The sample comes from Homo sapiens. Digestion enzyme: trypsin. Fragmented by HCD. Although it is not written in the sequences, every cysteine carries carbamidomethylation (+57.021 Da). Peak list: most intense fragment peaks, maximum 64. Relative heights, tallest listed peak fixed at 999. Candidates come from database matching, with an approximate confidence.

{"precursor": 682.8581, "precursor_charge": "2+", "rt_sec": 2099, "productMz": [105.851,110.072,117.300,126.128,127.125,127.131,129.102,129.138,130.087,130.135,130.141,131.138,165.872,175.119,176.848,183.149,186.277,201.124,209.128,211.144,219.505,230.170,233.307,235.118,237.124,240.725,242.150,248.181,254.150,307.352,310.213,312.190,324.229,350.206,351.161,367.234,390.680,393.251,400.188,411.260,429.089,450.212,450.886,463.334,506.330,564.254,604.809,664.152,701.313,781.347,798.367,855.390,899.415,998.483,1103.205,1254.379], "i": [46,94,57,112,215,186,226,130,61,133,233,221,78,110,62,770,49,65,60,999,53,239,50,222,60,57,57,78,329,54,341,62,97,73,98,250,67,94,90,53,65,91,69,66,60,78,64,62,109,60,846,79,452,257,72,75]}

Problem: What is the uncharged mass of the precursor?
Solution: 1363.702 Da, the result of (m/z minus 1.00728) times 2.

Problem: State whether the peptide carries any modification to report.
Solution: Yes, modified as follows: carbamylation on the N-terminus.

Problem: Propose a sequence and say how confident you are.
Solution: (carb)-LPLVTPHTQCR (confidence 99%)

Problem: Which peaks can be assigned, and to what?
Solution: 110.072 (immonium H), 129.102 (a1), 175.119 (y1), 254.150 (b2), 310.213 (int. PLV), 351.161 (y5^2), 367.234 (b3), 390.680 (y6-18^2), 411.260 (int. PLVT), 450.212 (y7^2), 564.254 (y4), 604.809 (y10^2), 701.313 (y5), 781.347 (y6-17), 798.367 (y6), 899.415 (y7), 998.483 (y8)

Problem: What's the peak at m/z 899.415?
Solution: m/z 899.415 is identified as y7, representing the last 7 residues (TPHTQCR), charge 1+.